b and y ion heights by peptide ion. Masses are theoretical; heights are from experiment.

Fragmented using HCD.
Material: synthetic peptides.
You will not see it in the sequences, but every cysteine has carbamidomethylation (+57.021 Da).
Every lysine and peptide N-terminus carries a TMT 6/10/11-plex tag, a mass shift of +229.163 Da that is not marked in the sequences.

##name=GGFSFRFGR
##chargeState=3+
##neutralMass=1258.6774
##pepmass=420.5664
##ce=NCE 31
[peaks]
175.119[96] y1
190.108[4] y3^2
232.140[29] y2
268.159[4] y4^2
287.192[5] b1
341.693[13] y5^2
344.213[66] b2
379.209[90] y3
385.209[4] y6^2
441.245[35] b6^2
458.743[7] y7^2
487.254[15] y8^2
491.282[100] b3
514.779[5] b7^2
543.290[30] b8^2
578.314[99] b4
725.382[14] b5

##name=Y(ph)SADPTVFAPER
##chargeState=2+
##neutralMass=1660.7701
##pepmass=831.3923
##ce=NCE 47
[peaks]
175.119[85] y1
304.162[5] y2
401.214[38] y3
472.251[19] y4
473.200[36] b1
560.232[24] b2
619.320[9] y5
631.269[18] b3
718.388[4] y6
746.296[100] b4
819.436[2] y7
843.349[2] b5
916.489[41] y8
944.396[2] b6

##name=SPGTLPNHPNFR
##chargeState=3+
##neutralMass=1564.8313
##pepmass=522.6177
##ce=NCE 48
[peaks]
175.119[30] y1
267.145[2] y4^2
317.202[100] b1
322.187[11] y2
335.675[2] y5^2
414.255[2] b2
436.230[8] y3
471.276[42] b3
533.283[63] y4
572.324[47] b4
670.342[6] y5
685.408[9] b5
784.385[3] y6
881.438[6] y7
896.504[1] b7

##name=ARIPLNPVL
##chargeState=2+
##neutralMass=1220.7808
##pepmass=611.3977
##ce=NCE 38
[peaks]
231.170[4] y2
328.223[14] y3
334.226[3] b4^2
390.768[7] b5^2
442.266[2] y4
447.790[61] b6^2
457.308[6] b2
496.316[100] b7^2
545.850[36] b8^2
555.350[9] y5
570.393[3] b3
652.403[1] y6
780.529[6] b5
894.572[35] b6